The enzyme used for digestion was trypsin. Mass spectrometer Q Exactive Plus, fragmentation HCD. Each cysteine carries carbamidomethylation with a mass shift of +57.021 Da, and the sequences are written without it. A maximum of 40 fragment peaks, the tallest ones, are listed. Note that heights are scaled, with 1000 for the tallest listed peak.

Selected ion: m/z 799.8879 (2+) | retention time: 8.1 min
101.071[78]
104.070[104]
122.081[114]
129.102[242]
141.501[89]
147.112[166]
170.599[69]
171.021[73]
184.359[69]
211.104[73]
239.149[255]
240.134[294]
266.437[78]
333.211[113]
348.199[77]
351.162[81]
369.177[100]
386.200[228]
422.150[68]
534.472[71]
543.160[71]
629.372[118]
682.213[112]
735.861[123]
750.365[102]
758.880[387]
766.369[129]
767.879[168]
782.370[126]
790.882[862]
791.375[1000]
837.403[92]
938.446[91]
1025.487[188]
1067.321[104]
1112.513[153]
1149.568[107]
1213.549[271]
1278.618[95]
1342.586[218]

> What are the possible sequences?
QKETSSTAGM[+15.9949]QTSVK
Posterior probability: 0.99

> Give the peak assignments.
m/z 101.071: a1
m/z 129.102: y1-H2O
m/z 147.112: y1
m/z 239.149: b2-H2O
m/z 240.134: b2-NH3
m/z 333.211: y3
m/z 369.177: b3-NH3
m/z 386.200: b3
m/z 735.861: y14++
m/z 766.369: y7
m/z 767.879: precursor-CH4SO++
m/z 790.882: precursor-H2O++
m/z 791.375: precursor-NH3++
m/z 837.403: y8
m/z 938.446: y9
m/z 1025.487: y10
m/z 1112.513: y11
m/z 1149.568: y12-CH4SO
m/z 1213.549: y12
m/z 1342.586: y13

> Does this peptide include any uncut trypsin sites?
1, namely after K2.